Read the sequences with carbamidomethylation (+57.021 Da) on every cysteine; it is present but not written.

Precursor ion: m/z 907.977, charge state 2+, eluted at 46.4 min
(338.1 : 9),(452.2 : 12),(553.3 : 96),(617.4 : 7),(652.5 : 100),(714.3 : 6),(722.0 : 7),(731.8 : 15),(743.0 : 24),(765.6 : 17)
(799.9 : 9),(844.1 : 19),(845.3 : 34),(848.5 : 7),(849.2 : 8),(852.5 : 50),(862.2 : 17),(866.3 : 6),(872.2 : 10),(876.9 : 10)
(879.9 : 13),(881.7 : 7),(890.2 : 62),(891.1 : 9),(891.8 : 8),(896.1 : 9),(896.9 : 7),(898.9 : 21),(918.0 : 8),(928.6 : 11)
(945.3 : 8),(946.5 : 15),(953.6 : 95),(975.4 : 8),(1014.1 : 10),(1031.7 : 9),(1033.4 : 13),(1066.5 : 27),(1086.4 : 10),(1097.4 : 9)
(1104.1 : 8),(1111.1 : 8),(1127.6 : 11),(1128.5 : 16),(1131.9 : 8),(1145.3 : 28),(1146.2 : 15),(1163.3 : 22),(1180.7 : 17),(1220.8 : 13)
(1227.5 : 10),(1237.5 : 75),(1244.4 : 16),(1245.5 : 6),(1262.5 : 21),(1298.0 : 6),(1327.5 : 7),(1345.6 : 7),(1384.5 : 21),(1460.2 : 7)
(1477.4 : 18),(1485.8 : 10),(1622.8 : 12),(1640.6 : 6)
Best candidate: TDLTFGNLTSIVTNYR
Confidence: almost certain, 99%
Other contenders: -
Calculated mass: 1813.9210 Da; Explained intensity: 61%; Cleavages seen: 13 of 15; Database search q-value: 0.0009; Protein match: Transcriptional attenuator, cell envelope-related, LytR family (lp_1000, F9UMI5); Observed mass: 1813.939 Da
Identified fragments: 338.1 (y2+); 452.2 (y3+); 553.3 (y4+); 652.5 (y5+); 852.5 (y7+); 953.6 (y8+); 1066.5 (y9+); 1180.7 (y10+); 1237.5 (y11+); 1384.5 (y12+); 1485.8 (y13+); 799.9 (y14++); 862.2 (b8+); 1262.5 (b12+); 1477.4 (b14+); 1640.6 (b15+); 848.5 (y15-H2O++); 617.4 (b6-H2O+); 845.3 (b8-NH3+); 945.3 (b9-H2O+); 946.5 (b9-NH3+); 1033.4 (b10-NH3+); 1244.4 (b12-H2O+); 1345.6 (b13-H2O+); 1622.8 (b15-H2O+); 898.9 (parent-H2O++)

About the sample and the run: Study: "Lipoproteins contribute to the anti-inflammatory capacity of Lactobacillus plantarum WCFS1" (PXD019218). Origin (species): Lactiplantibacillus plantarum WCFS1. Sample conditions: strain: WCFS1; material: culture supernatant proteins; medium: chemically defined medium; extract: TCA precipitation, SDS-PAGE gel slices; genotype: lgt deletion mutant; fraction: gel slice 5. The sample was digested using trypsin. Note that the data were acquired on LTQ Orbitrap with CID fragmentation. MS2 resolution: low (0.5 m/z tolerance).